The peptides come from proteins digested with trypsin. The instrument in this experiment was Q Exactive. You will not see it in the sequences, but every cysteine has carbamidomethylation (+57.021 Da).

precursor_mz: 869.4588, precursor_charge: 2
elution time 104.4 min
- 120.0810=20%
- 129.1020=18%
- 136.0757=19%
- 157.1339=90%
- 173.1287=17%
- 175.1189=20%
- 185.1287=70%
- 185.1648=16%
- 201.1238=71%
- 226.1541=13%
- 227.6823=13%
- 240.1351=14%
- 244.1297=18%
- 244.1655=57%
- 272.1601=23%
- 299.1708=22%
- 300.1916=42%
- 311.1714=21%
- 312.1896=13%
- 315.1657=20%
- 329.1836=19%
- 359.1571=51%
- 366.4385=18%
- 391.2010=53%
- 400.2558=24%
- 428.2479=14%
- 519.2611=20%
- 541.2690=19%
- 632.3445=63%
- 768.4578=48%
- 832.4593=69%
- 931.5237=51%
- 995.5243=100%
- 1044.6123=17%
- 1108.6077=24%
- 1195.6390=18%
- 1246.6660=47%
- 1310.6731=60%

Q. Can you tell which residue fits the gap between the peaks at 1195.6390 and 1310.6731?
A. Here the gap is 115.0341, a match for aspartate (D) with its residue mass of 115.0269.

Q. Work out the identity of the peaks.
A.
  995.5243 y8
  157.1339 a2
  201.1238 internal-LS
  185.1287 b2
  832.4593 y7
  632.3445 y5
  1310.6731 y11
  244.1655 y2
  391.2010 y3
  359.1571 internal-SGVD
  931.5237 y8-64
  768.4578 y7-64
  1246.6660 y11-64
  1108.6077 y9
  400.2558 a5
  272.1601 b3
  311.1714 b4-18
  519.2611 y4
  136.0757 immonium Y
  329.1836 b4
  244.1297 internal-SGV
  1195.6390 y10
  129.1020 y1-18
  1044.6123 y9-64
  173.1287 internal-LS-28
  428.2479 b5
  226.1541 y2-18

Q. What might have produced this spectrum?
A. ALSGVDSLYSILQM(ox)PK [0.99]

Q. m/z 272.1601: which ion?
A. The ion observed at m/z 272.1601 is b3. It represents the first 3 residues (ALS), charge 1+.

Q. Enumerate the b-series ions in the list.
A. b2, b3, b4 and b5.

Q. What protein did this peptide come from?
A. N5-carboxyaminoimidazole ribonucleotide mutase (purE, A1B450), residues 96 to 111.